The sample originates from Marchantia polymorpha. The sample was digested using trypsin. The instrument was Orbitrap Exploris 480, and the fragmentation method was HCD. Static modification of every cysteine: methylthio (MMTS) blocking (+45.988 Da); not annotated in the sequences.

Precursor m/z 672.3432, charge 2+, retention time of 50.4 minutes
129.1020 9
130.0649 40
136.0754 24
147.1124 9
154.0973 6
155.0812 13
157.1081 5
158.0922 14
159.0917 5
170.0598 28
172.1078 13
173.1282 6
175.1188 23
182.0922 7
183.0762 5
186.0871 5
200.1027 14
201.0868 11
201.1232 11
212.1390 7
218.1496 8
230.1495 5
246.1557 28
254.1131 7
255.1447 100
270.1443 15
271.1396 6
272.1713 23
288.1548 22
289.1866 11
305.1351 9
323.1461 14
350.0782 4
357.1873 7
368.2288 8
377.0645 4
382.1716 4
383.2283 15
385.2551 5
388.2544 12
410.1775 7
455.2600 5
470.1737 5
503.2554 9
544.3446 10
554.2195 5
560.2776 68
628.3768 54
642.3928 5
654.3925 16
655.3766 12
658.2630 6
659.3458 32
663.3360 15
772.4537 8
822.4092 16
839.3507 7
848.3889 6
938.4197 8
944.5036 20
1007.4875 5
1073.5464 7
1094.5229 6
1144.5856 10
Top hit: QAAEGDVEGVVAAK (very high, 99%)
Elemental formula: C56H94N16O22
Monoisotopic mass: 1342.6729 Da
Error: -0.8 ppm
Share of listed intensity explained: 24%
Bonds covered: 9 of 13
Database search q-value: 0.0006
Source protein: Major facilitator superfamily (MFS) profile domain-containing protein (AXG93_215s1190, A0A176W2M8)
Protein positions: 84-97
Termini: one end was not made by the enzyme
Marked peaks: {"y1": 147.1124, "y2": 218.1496, "y3": 289.1866, "y4": 388.2544, "y6": 544.3446, "y8": 772.4537, "y10": 944.5036, "y11": 1073.5464, "y12": 1144.5856, "b2": 200.1027, "b3": 271.1396, "y1-H2O": 129.1020, "y2-NH3": 201.1232, "y7-H2O": 655.3766, "b2-H2O": 182.0922, "b2-NH3": 183.0762, "b3-NH3": 254.1131, "b4-H2O": 382.1716, "b6-H2O": 554.2195, "b9-H2O": 839.3507, "b10-H2O": 938.4197, "a2": 172.1078, "parent-H2O 2+": 663.3360}